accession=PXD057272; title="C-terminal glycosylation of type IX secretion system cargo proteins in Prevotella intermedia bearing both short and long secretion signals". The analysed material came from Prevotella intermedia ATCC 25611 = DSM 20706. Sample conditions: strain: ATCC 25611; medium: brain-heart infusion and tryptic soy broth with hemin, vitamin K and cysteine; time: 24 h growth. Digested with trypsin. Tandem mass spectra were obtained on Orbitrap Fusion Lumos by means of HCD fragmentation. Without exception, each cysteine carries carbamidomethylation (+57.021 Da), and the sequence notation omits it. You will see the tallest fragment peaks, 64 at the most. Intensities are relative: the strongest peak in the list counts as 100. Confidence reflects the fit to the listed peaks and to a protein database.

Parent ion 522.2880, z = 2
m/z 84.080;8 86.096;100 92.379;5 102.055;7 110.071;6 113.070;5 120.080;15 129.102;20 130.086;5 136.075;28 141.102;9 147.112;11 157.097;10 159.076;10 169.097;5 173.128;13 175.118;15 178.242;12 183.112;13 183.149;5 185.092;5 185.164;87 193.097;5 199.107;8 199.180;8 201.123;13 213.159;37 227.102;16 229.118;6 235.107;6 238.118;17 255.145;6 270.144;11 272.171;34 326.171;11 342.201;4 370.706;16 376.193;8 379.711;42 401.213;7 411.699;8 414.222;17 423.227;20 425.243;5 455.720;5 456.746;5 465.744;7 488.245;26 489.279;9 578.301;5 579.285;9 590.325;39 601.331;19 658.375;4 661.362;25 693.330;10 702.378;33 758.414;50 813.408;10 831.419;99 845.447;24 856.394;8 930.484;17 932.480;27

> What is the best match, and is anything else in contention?
- IVETISEPR, probability 99%

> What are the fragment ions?
175.118: y1 +R; 272.171: y2 +P; 401.213: y3 +E; 488.245: y4 +S; 601.331: y5 +I; 702.378: y6 +T; 831.419: y7 +E; 930.484: y8 +V; 465.744: y8++; 213.159: b2 +IV; 342.201: b3 +E; 255.145: y2-NH3; 813.408: y7-H2O; 456.746: y8-H2O++; 425.243: b4-H2O; 185.164: a2; 199.107: int. EP-CO; 227.102: int. EP; 229.118: int. VE; 86.096: L/I immonium; 102.055: E immonium
Probably mixed in: LSSPATLNSR, charge 2, m/z 523.28; its peaks: 201.123: b2; 376.193: y3; 489.279: y4; 590.325: y5; 661.362: y6; 758.414: y7; 845.447: y8; 932.480: y9